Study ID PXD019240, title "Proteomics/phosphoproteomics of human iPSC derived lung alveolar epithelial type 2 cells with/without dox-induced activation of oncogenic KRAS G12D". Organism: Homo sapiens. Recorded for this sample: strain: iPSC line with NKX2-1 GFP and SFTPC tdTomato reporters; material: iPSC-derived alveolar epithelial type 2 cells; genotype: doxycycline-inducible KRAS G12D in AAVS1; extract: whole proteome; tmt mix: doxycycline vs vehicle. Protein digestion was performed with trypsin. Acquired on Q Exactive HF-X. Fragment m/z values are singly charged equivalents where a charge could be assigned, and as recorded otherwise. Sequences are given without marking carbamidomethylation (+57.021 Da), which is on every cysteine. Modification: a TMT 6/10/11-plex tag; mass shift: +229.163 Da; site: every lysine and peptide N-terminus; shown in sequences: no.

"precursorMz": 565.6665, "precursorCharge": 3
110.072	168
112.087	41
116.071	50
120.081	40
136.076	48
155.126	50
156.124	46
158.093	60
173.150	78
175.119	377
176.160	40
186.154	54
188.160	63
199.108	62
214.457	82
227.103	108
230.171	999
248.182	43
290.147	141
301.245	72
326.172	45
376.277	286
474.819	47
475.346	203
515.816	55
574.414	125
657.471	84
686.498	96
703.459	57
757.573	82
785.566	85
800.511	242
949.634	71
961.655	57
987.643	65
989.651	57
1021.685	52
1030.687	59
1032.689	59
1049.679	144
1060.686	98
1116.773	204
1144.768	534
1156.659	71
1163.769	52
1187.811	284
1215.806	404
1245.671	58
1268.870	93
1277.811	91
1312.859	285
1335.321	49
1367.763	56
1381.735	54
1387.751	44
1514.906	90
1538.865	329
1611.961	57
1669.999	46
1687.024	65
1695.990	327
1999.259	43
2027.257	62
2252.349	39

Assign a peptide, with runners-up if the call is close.
VKVYTLNEDR
Estimated confidence: 0.99

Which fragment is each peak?
  230.171 tag ion
  175.119 y1
  1049.679 b5
  290.147 y2
  686.498 b2
  785.566 b3
  757.573 a3
  301.245 a1
  158.093 y1-NH3
  1021.685 a5
  136.076 Y immonium
  474.819 b4²⁺
  112.087 R-NH3 immonium

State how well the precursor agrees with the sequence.
Expected m/z 565.6662; deviation +0.5 ppm.

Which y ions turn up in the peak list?
y1 and y2.

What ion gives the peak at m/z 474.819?
Ion: b4²⁺. m/z: 474.819. Corresponds to the first 4 residues (VKVY), charge 2+.

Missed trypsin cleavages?
Cleavage was missed after K2, for a total of 1.